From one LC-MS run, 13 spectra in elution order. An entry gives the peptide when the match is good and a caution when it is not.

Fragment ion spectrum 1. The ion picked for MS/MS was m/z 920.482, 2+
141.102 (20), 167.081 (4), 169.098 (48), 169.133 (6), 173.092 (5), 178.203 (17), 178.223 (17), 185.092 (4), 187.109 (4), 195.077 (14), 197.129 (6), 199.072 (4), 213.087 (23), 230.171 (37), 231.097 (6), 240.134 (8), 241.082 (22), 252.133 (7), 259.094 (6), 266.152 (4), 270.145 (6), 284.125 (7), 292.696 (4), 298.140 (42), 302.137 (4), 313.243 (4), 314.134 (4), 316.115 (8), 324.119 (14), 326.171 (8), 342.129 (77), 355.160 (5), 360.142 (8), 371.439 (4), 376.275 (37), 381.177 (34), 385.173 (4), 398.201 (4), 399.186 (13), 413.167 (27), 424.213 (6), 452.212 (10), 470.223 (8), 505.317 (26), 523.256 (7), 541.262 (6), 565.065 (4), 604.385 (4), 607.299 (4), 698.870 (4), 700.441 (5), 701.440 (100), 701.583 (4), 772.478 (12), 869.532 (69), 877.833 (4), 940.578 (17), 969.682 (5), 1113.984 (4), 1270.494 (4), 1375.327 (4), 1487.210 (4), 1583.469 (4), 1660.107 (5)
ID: (ac)-SETAPAETAAPAPVEK(tmt)
How sure: 99%
Mods: acetylation on the N-terminus and a TMT 6/10/11-plex tag on K16
Theoretical neutral mass: 1838.9465 Da
Order taken from the database: S1-E2, A4-A9
Explained peaks:
y(1) 376.275
y(2) 505.317
y(3) 604.385
y(4) 701.440
y(5) 772.478
y(6) 869.532
y(7) 940.578
b(2) 259.094
b(3) 360.142
b(2)-H2O 241.082
b(3)-H2O 342.129
b(4)-H2O 413.167
a(2) 231.097
internal-AP-CO 141.102
internal-AP 169.098
internal-PV-CO 169.133
internal-TA 173.092
internal-PV 197.129
internal-APA 240.134
internal-TAP-H2O 252.133
internal-PAP 266.152
internal-TAP 270.145
internal-ETA-H2O 284.125
internal-PAE 298.140
internal-ETA 302.137
internal-PVE 326.171
internal-ETAP 399.186
internal-PAETA 470.223
internal-PAETAA 541.262
intact tag 230.171

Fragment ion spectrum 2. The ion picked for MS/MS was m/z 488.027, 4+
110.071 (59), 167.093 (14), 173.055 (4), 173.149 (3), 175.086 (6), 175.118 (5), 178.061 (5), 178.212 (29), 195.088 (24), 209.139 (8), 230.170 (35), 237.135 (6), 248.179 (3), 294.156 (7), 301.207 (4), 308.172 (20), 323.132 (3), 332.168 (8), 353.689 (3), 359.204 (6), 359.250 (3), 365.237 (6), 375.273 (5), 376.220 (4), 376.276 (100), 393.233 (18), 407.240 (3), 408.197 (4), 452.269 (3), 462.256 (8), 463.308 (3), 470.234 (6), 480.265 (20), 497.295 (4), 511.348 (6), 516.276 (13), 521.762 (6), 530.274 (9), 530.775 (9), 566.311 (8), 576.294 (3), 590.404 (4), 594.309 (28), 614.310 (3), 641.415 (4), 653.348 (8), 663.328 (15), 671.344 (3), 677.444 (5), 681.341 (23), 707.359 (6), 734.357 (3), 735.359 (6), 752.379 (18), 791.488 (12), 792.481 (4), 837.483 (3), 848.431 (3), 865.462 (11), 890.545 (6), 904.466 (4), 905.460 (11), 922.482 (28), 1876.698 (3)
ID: (tmt)-YSNSALGHVNSTIK(tmt)
How sure: 99%
Mods: a TMT 6/10/11-plex tag on the N-terminus and a TMT 6/10/11-plex tag on K14
Theoretical neutral mass: 1948.0784 Da
Order taken from the database: T12-I13
Explained peaks:
y(1) 376.276
y(3) 590.404
y(4) 677.444
y(5) 791.488
y(6) 890.545
b(1) 393.233
b(2) 480.265
b(3) 594.309
b(4) 681.341
b(5) 752.379
b(6) 865.462
b(7) 922.482
b(8)²⁺ 530.274
y(1)-NH3 359.250
b(2)-H2O 462.256
b(3)-H2O 576.294
b(4)-H2O 663.328
b(6)-NH3 848.431
b(7)-H2O 904.466
b(7)-NH3 905.460
b(8)-NH3²⁺ 521.762
b(11)-H2O²⁺ 671.344
a(1) 365.237
a(2) 452.269
a(3) 566.311
a(4) 653.348
internal-GH-CO 167.093
internal-GH 195.088
internal-HV-CO 209.139
internal-HV 237.135
internal-GHV 294.156
internal-LGH 308.172
internal-LGHV 407.240
internal-GHVN 408.197
imm H 110.071
intact tag 230.170
b(8)²⁺ M+1 530.775

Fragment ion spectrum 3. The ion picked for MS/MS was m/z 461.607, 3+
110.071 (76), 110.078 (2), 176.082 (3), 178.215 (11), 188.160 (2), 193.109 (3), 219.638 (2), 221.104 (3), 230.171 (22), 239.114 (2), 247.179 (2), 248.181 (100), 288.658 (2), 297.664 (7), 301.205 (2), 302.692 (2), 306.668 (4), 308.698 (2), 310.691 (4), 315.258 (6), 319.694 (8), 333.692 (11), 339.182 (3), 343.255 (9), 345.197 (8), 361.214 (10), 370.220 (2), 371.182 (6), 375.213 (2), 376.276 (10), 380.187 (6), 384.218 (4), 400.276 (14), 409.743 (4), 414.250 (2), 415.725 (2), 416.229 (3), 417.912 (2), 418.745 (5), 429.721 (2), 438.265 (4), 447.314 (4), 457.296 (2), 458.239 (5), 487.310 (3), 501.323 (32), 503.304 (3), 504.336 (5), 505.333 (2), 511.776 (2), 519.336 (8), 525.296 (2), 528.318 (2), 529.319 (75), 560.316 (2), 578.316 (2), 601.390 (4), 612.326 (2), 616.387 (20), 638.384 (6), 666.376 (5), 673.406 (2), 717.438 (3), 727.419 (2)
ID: (tmt)-HPTTTIRATR
How sure: 85%
Close rivals: something unlisted (15%)
Mods: a TMT 6/10/11-plex tag on the N-terminus
Theoretical neutral mass: 1381.7993 Da
Order taken from the database: H1-T3, R7-R10
Explained peaks:
y(4) 503.304
y(5) 616.387
y(5)²⁺ 308.698
y(6) 717.438
y(7)²⁺ 409.743
b(4) 666.376
b(4)²⁺ 333.692
b(5)²⁺ 384.218
b(5)-H2O²⁺ 375.213
a(4) 638.384
imm H 110.071
intact tag 230.171

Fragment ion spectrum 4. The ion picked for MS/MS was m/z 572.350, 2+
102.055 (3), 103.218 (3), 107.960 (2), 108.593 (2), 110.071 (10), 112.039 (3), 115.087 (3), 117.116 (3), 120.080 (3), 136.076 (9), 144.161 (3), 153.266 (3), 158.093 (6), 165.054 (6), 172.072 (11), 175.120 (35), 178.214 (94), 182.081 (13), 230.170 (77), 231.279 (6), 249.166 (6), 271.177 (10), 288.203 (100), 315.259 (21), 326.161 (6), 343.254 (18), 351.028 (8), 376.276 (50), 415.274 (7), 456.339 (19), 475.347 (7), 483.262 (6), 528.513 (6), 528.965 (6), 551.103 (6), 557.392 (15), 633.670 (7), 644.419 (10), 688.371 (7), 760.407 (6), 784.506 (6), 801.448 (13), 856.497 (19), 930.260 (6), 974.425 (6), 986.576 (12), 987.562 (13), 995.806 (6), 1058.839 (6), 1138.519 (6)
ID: (tmt)-LLSPESLR
How sure: 90%
Mods: a TMT 6/10/11-plex tag on the N-terminus
Theoretical neutral mass: 1142.6862 Da
Order taken from the database: S3-S6
Explained peaks:
y(1) 175.120
y(2) 288.203
y(6) 688.371
y(7) 801.448
b(1) 343.254
b(2) 456.339
b(6) 856.497
y(1)-NH3 158.093
y(2)-NH3 271.177
a(1) 315.259
imm E 102.055
intact tag 230.170

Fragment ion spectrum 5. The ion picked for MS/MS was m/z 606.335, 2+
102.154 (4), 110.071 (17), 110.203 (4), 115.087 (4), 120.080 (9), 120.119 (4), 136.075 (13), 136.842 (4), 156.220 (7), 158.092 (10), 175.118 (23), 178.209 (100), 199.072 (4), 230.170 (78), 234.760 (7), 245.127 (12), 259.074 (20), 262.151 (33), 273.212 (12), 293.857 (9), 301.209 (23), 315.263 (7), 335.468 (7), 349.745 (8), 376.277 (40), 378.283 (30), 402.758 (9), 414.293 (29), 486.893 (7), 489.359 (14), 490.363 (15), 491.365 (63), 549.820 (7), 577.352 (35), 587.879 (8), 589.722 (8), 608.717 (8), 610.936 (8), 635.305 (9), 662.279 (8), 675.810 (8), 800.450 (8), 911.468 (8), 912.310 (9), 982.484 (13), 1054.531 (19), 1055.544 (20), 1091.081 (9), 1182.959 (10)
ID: (tmt)-ALYPFESR
How sure: 98%
Mods: a TMT 6/10/11-plex tag on the N-terminus
Theoretical neutral mass: 1210.6549 Da
Order taken from the database: P4-E6
Explained peaks:
y(1) 175.118
y(2) 262.151
y(5) 635.305
y(7) 911.468
b(1) 301.209
b(2) 414.293
b(3) 577.352
y(1)-NH3 158.092
y(2)-NH3 245.127
a(1) 273.212
imm F 120.080
imm Y 136.075
intact tag 230.170

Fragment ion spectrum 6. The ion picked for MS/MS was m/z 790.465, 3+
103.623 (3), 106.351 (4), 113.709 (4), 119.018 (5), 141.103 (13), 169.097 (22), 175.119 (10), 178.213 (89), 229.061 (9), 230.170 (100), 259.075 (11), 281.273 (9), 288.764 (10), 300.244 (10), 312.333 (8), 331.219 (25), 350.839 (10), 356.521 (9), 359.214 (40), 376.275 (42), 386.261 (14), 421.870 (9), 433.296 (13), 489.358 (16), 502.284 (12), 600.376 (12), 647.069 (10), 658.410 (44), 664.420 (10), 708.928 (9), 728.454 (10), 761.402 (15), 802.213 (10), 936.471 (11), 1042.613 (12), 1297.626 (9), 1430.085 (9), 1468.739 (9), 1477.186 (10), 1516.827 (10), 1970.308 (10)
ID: (tmt)-EPAFSPALQSPK(tmt)PQGK(tmt)
How sure: 90%
Mods: a TMT 6/10/11-plex tag on the N-terminus, a TMT 6/10/11-plex tag on K12 and a TMT 6/10/11-plex tag on K16
Theoretical neutral mass: 2368.3723 Da
Order taken from the database: P2-S5, P6-L8, S10-K12, P13-Q14
Explained peaks:
y(1) 376.275
y(2) 433.296
y(4) 658.410
y(7)²⁺ 600.376
y(8)²⁺ 664.420
b(1) 359.214
b(5) 761.402
a(1) 331.219
intact tag 230.170

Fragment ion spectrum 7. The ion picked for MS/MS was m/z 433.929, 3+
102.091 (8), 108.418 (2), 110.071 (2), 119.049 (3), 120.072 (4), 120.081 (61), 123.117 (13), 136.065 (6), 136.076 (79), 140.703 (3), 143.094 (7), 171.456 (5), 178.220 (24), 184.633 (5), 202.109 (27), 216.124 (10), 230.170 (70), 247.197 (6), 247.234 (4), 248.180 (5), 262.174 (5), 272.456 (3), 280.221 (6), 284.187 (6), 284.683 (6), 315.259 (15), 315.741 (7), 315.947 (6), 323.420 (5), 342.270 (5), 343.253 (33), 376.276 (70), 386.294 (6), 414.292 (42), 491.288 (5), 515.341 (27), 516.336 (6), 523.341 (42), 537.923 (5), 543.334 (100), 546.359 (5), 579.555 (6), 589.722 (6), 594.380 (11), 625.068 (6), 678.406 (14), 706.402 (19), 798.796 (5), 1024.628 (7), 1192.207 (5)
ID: (tmt)-IAEYAFK(tmt)
How sure: 99%
Mods: a TMT 6/10/11-plex tag on the N-terminus and a TMT 6/10/11-plex tag on K7
Theoretical neutral mass: 1298.7640 Da
Order taken from the database: none
Explained peaks:
y(1) 376.276
y(2) 523.341
y(2)²⁺ 262.174
y(3) 594.380
b(1) 343.253
b(2) 414.292
b(3) 543.334
b(4) 706.402
a(1) 315.259
a(2) 386.294
a(3) 515.341
a(4) 678.406
imm F 120.081
imm Y 136.076
intact tag 230.170

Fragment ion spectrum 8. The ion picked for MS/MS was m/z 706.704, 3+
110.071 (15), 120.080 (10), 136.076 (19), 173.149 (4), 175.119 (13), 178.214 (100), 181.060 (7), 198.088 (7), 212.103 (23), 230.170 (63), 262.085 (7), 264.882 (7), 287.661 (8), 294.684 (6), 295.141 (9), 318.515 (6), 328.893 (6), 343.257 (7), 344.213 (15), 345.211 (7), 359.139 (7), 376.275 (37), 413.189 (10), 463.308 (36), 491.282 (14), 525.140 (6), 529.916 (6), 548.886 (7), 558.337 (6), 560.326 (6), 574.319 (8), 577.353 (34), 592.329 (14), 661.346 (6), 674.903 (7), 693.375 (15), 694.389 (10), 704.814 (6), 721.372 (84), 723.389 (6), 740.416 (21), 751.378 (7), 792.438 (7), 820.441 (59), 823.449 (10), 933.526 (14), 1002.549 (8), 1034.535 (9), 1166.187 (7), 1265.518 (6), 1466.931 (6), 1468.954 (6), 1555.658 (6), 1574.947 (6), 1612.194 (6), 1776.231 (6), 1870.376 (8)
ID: (tmt)-NFTEVLSPNM(ox)YNSK(tmt)
How sure: 99%
Mods: a TMT 6/10/11-plex tag on the N-terminus, oxidation on M10 and a TMT 6/10/11-plex tag on K14
Theoretical neutral mass: 2117.0869 Da
Order taken from the database: S7-M10
Explained peaks:
y(1) 376.275
y(2) 463.308
y(3) 577.353
y(4) 740.416
b(1) 344.213
b(2) 491.282
b(3) 592.329
b(4) 721.372
b(5) 820.441
b(6) 933.526
y(3)-NH3 560.326
y(4)-NH3 723.389
y(5)-CH4SO 823.449
b(3)-H2O 574.319
b(7)-H2O 1002.549
a(4) 693.375
internal-PN 212.103
internal-NM(ox) 262.085
internal-PNM(ox) 359.139
imm F 120.080
imm Y 136.076
intact tag 230.170

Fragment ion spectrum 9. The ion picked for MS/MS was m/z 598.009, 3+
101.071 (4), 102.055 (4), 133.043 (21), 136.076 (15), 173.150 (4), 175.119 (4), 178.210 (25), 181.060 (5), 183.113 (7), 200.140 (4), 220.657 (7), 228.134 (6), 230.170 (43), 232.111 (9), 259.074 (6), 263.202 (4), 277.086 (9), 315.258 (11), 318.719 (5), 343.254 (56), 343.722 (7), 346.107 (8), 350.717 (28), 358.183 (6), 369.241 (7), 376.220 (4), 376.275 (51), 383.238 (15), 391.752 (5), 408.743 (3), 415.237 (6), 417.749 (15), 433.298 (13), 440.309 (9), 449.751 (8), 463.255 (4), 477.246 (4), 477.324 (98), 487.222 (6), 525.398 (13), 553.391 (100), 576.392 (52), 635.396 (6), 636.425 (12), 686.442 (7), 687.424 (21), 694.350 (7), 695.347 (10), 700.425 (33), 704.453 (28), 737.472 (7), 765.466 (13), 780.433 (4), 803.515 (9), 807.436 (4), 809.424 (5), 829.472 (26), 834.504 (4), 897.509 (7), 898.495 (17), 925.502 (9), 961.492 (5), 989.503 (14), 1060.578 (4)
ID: (tmt)-LPLM(ox)EC(cam)VQVTK(tmt)
How sure: 99%
Mods: a TMT 6/10/11-plex tag on the N-terminus, oxidation on M4, carbamidomethylation on C6 and a TMT 6/10/11-plex tag on K11
Theoretical neutral mass: 1791.0040 Da
Order taken from the database: none
Explained peaks:
y(1) 376.275
y(2) 477.324
y(3) 576.392
y(4) 704.453
y(5) 803.515
b(1) 343.254
b(2) 440.309
b(3) 553.391
b(4) 700.425
b(5) 829.472
b(6) 989.503
y(4)-H2O 686.442
y(4)-NH3 687.424
y(4)-H2O²⁺ 343.722
b(4)-CH4SO 636.425
b(5)-CH4SO 765.466
b(6)-CH4SO 925.502
a(1) 315.258
a(3) 525.398
internal-VQ-CO 200.140
internal-VQ 228.134
internal-M(ox)E-H2O 259.074
internal-M(ox)E 277.086
internal-PLM(ox) 358.183
internal-PLM(ox)E 487.222
imm Q 101.071
imm E 102.055
imm C(cam) 133.043
intact tag 230.170

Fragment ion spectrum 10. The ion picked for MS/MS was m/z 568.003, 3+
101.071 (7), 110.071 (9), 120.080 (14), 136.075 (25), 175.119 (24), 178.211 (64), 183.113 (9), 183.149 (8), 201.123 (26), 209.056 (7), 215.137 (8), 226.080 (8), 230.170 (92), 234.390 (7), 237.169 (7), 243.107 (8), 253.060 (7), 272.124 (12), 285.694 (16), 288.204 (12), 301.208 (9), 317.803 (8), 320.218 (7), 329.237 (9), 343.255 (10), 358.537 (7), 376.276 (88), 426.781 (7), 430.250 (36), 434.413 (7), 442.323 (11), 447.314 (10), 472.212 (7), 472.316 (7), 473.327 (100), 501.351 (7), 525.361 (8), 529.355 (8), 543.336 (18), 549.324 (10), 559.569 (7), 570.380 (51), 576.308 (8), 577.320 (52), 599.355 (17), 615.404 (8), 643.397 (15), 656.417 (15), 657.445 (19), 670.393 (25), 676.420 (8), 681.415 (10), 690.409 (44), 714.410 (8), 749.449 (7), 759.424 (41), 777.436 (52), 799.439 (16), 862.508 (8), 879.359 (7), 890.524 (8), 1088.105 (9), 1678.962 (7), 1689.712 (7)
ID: (tmt)-AEFLSLNQPPK(tmt)
How sure: 99%
Mods: a TMT 6/10/11-plex tag on the N-terminus and a TMT 6/10/11-plex tag on K11
Theoretical neutral mass: 1700.9867 Da
Order taken from the database: N7-Q8
Explained peaks:
y(1) 376.276
y(2) 473.327
y(2)²⁺ 237.169
y(3) 570.380
y(3)²⁺ 285.694
b(1) 301.208
b(2) 430.250
b(3) 577.320
b(4) 690.409
b(5) 777.436
b(6) 890.524
y(4)-NH3 681.415
b(5)-H2O 759.424
a(3) 549.324
internal-LS-H2O 183.113
internal-LS 201.123
internal-NQ 243.107
imm Q 101.071
imm F 120.080
intact tag 230.170

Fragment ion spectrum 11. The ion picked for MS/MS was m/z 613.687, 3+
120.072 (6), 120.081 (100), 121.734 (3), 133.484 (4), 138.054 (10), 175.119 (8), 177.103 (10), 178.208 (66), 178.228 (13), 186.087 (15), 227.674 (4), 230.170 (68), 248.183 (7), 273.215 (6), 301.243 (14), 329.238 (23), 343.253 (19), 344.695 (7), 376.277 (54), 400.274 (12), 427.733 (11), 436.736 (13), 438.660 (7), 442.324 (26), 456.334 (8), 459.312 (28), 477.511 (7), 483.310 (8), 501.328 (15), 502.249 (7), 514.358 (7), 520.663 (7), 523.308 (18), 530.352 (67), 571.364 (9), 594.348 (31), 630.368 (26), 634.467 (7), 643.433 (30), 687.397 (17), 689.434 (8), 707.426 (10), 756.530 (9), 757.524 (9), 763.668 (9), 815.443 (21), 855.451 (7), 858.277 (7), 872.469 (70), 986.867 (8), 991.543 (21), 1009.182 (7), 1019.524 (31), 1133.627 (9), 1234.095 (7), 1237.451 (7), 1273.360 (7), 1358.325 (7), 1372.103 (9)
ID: (tmt)-IGTEGQGFLIAM(ox)K(tmt)
How sure: 99%
Mods: a TMT 6/10/11-plex tag on the N-terminus, oxidation on M12 and a TMT 6/10/11-plex tag on K13
Theoretical neutral mass: 1838.0378 Da
Order taken from the database: none
Explained peaks:
y(1) 376.277
y(2) 523.308
y(3) 594.348
y(4) 707.426
b(1) 343.253
b(2) 400.274
b(3) 501.328
b(4) 630.368
b(5) 687.397
b(6) 815.443
b(7) 872.469
b(8) 1019.524
y(2)-CH4SO 459.312
y(3)-CH4SO 530.352
y(4)-CH4SO 643.433
b(3)-H2O 483.310
b(7)-NH3 855.451
a(8) 991.543
internal-GQ 186.087
imm F 120.081
intact tag 230.170

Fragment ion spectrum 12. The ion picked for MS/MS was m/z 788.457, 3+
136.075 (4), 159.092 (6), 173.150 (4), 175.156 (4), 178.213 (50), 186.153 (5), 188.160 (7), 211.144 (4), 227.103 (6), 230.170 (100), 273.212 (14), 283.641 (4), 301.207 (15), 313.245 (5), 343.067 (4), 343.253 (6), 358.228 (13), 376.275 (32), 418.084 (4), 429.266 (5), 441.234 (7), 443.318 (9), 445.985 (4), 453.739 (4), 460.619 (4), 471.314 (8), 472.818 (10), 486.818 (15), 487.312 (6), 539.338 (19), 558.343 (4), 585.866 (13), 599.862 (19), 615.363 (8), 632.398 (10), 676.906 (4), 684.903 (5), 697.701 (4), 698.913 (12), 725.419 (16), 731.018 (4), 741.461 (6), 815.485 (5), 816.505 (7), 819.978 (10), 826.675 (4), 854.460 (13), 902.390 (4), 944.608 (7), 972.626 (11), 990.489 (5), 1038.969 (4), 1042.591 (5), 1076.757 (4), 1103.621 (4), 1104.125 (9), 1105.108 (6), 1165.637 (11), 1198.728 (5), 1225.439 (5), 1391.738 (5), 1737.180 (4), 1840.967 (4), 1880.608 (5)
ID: (tmt)-AGISGK(tmt)PEPTIEWYK(tmt)
How sure: 99%
Mods: a TMT 6/10/11-plex tag on the N-terminus, a TMT 6/10/11-plex tag on K6 and a TMT 6/10/11-plex tag on K15
Theoretical neutral mass: 2362.3505 Da
Order taken from the database: P7-E8, P9-T10
Explained peaks:
y(1) 376.275
y(2) 539.338
y(3) 725.419
y(4) 854.460
y(7) 1165.637
y(9) 1391.738
b(1) 301.207
b(2) 358.228
b(3) 471.314
b(4) 558.343
b(5) 615.363
b(6) 972.626
b(6)²⁺ 486.818
b(8) 1198.728
b(8)²⁺ 599.862
b(10)²⁺ 698.913
b(12)²⁺ 819.978
a(1) 273.212
a(3) 443.318
internal-PE 227.103
internal-EPTI 441.234
imm Y 136.075
imm W 159.092
intact tag 230.170

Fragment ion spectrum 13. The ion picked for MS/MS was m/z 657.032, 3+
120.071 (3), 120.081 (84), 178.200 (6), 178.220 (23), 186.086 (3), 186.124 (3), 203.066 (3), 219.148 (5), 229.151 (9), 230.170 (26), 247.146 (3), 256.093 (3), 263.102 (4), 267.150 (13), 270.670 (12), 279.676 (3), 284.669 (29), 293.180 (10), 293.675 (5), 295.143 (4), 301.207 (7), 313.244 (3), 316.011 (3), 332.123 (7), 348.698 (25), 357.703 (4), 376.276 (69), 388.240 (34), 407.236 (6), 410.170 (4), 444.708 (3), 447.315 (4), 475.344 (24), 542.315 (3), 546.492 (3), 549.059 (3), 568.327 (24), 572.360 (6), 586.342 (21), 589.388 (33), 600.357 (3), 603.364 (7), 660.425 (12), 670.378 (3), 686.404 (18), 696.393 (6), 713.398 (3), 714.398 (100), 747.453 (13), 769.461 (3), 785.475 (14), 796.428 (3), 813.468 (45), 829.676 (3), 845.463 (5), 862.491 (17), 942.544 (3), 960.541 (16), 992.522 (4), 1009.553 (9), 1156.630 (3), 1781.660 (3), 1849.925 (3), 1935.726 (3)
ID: (tmt)-NLEQVLREEGHFLR
How sure: 60%
Close rivals: something unlisted (40%)
Explained peaks:
y(9) 1156.630
b(3) 586.342
b(4) 714.398
b(5) 813.468
b(3)-H2O 568.327
b(4)-H2O 696.393
b(5)-NH3 796.428
a(4) 686.404
a(5) 785.475
imm F 120.081
intact tag 230.170

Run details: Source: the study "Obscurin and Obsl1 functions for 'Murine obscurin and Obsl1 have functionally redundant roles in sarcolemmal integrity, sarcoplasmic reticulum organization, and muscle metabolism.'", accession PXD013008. Derived from Mus musculus. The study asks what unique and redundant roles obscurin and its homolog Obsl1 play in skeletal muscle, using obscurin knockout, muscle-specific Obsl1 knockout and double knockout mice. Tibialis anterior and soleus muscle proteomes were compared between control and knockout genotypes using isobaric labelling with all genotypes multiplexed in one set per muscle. Recorded for this sample: run type: fraction series; material: tibialis anterior muscle. Protein digestion was performed with trypsin. Instrument: LTQ Orbitrap Elite (fragmentation by HCD).